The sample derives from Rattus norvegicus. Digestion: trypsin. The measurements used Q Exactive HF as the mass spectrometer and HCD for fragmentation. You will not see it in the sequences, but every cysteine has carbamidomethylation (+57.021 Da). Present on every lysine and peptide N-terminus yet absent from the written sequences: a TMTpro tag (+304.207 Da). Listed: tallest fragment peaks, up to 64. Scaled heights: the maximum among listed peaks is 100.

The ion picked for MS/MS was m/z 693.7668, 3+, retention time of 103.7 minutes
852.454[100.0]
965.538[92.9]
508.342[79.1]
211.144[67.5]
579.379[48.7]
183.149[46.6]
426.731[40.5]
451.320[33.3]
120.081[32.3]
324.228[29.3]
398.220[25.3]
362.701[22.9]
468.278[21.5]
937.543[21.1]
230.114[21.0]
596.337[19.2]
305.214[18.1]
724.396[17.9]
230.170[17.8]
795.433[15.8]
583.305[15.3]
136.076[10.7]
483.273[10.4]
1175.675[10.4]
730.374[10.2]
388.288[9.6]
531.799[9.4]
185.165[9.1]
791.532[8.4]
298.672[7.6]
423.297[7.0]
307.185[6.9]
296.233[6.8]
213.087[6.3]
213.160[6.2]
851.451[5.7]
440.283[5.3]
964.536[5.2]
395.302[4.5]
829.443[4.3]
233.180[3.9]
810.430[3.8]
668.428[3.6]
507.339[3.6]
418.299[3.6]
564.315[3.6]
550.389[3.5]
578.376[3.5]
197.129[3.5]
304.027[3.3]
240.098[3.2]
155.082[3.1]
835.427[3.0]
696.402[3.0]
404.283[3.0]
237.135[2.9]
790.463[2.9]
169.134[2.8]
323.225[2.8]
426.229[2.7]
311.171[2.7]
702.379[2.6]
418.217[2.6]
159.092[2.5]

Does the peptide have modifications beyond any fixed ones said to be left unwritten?
Modifications to report: none.

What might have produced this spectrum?
YQQAGLPLIVLAGK 0.99

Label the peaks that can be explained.
imm Y: 136.08
internal LP-CO: 183.15
internal IV-CO: 185.17
internal LP: 211.14
internal IV: 213.16
intact tag: 305.21
internal LPL: 324.23
internal PLIV: 423.30
a1: 440.28
y1: 451.32
b1: 468.28
y2: 508.34
y3: 579.38
b2: 596.34
a3: 696.40
b3: 724.40
y5: 791.53
b4: 795.43
b5-NH3: 835.43
b5: 852.45
a6: 937.54
b6: 965.54
b8: 1175.68

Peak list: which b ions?
b1, b2, b3, b4, b5, b6 and b8.

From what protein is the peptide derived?
Cytoplasmic aconitate hydratase (Aco1, Q63270), residues 759 to 772.

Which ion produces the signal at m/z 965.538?
m/z 965.538, ion b6, the first 6 residues (YQQAGL), charge 1+.

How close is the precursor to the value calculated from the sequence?
A theoretical m/z of 693.7656 puts the error at +1.8 ppm.